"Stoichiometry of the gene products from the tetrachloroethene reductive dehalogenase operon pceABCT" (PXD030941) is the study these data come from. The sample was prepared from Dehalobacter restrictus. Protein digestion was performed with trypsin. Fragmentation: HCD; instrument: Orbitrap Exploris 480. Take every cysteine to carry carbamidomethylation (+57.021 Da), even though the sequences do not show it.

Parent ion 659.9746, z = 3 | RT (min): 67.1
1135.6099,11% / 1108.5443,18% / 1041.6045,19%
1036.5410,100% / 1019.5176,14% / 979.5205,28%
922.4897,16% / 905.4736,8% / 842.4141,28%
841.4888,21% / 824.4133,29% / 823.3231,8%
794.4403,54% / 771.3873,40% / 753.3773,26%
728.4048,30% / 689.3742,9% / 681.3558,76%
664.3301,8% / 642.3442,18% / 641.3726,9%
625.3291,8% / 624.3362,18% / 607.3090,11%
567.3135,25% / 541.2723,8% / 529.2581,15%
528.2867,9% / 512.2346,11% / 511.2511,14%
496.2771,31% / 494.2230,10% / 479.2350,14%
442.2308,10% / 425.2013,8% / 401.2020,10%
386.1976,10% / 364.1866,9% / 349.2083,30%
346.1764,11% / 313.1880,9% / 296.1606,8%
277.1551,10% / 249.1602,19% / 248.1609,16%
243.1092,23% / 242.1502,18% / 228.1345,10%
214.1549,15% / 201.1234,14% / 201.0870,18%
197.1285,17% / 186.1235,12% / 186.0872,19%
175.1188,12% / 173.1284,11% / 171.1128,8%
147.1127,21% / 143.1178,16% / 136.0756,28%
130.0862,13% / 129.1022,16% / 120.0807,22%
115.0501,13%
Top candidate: IQMNVPLVEMDGDEMTR - toss-up
Interpreted peaks: y1 (175.1188), a2 (214.1549), b2 (242.1502), y7 (823.3231)
Likely also present: QLAESLEAVGGQINAFTTK, 3+, precursor 659.68. Ions: y1 (147.1127), y2 (248.1609), b3 (313.1880), y3 (349.2083), b4 (442.2308), y4 (496.2771), b5 (529.2581), y5 (567.3135), b6 (642.3442), y6 (681.3558), b7 (771.3873), y7 (794.4403), y9 (979.5205), y10 (1036.5410), y11 (1135.6099)